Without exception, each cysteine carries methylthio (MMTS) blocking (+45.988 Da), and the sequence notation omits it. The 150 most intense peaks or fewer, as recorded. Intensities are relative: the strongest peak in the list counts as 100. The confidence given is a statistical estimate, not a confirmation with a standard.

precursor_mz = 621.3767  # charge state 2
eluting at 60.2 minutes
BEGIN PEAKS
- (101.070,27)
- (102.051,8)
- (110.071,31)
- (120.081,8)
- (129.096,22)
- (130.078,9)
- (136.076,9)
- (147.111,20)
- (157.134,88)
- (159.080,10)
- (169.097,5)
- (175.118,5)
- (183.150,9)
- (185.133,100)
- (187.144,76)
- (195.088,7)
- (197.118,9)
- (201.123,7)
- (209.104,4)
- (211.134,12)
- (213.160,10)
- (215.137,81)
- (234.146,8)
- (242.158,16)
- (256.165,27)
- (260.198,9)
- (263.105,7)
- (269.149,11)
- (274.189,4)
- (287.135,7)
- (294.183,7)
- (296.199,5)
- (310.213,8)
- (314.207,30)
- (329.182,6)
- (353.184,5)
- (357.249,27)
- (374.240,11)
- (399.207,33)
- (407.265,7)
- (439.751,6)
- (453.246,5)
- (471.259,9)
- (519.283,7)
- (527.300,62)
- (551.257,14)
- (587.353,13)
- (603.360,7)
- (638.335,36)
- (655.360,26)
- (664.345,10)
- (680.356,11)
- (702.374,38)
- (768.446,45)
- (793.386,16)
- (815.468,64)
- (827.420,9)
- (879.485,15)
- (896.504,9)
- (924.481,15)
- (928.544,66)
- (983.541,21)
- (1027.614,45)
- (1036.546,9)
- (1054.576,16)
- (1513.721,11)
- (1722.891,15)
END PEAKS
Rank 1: TLVLLDNVNIK, probability 0.99
Elemental formula: C56H100N14O17
Monoisotopic mass: 1240.7391 Da
Share of listed intensity explained: 34%
Cleavages seen: 8 of 10
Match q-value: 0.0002
Protein: Dolichyl-diphosphooligosaccharide--protein glycosyltransferase 48 kDa subunit (ddost, A0AAD8CUZ6)
Residues: 59-69
Precursor neutral mass: 1240.739 Da
Stretches of unproven order: T1-L2, N7-V8
What each peak is: y1 at 147.111; a2 at 187.144; b2 at 215.137; y2 at 260.198; y5++ at 294.183; b3-H2O at 296.199; b3 at 314.207; y3 at 374.240; y5 at 587.353; y6 at 702.374; y7 at 815.468; y8 at 928.544; y9 at 1027.614

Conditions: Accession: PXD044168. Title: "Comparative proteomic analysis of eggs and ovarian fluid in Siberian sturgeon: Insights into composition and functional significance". Sample source (organism): Acipenser baerii. Comparative proteomic study of eggs and ovarian fluid collected from the same five hormonally stimulated Siberian sturgeon females in the spawning season. The aim was to characterise the protein composition of both materials and identify differentially abundant proteins and their functions. Proteolytic enzyme: trypsin. The experiment used Orbitrap Exploris 480 as its mass spectrometer.